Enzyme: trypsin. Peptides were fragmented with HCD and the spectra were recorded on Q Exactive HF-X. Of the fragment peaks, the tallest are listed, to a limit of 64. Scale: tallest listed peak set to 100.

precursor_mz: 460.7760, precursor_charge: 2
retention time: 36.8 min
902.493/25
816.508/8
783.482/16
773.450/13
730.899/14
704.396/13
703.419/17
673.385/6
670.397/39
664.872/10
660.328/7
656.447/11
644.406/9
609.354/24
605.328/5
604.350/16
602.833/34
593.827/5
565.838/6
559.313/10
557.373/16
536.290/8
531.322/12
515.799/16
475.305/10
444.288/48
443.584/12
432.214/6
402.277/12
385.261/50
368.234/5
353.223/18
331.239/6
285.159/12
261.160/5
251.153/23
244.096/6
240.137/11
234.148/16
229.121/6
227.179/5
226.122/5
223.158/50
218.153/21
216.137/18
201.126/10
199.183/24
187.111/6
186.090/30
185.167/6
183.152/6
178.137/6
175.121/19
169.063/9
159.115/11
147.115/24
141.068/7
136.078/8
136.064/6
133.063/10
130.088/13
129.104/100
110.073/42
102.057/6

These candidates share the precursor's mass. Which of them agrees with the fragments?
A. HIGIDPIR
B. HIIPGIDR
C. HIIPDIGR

A, sequence HIGIDPIR.

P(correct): 95%
Ion assignments: immonium H 110.07 | y1 175.12 | a2 223.16 | b2 251.15 | y3-NH3 368.23 | y3 385.26 | b5 536.29 | y6 670.40 | y7 783.48